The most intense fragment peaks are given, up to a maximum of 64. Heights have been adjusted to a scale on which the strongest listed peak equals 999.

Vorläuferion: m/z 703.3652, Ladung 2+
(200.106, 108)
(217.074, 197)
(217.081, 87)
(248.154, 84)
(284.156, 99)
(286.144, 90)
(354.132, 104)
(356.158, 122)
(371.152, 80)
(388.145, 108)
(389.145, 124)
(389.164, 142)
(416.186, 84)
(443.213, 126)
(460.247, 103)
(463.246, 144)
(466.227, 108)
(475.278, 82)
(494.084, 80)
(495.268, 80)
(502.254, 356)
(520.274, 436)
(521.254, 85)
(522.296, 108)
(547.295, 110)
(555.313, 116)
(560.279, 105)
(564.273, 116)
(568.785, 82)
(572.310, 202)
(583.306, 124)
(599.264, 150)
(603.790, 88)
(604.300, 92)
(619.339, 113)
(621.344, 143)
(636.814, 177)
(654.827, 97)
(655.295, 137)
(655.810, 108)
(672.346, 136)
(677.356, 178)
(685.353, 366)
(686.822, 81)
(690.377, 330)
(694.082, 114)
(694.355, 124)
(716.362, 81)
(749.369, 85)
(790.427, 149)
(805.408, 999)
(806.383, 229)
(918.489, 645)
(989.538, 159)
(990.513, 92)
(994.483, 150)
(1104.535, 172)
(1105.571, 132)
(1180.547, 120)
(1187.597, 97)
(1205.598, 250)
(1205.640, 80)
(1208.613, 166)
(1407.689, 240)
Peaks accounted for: y4 = 463.25; y5 = 520.27; y6 = 619.34; y7 = 690.38; y8 = 805.41; y9 = 918.49; y10 = 989.54; y10++ = 495.27; y11 = 1104.54; y12 = 1205.60; y5-H2O = 502.25; y12-H2O = 1187.60; b3-H2O = 284.16; b6-H2O = 583.31; p-H2O++ = 694.36; internal TD = 217.08; internal TTDA = 389.16
Likeliest peptide: VTTDALDAVGNTTK
Confidence: 0.99
Modified residues: none | Protein match: K(+)-insensitive pyrophosphate-energized proton pump (hppA, Q9A8J0) | Protein positions: 453-466 | Measured neutral mass: 1404.716 Da | Order not fixed by the main ion series: V1-T2, N11-K14

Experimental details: The sample originates from Caulobacter vibrioides NA1000. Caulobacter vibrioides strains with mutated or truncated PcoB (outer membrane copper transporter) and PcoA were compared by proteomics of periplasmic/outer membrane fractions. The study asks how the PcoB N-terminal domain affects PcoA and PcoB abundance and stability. The proteins were cleaved with trypsin. Acquisition instrument: timsTOF Pro.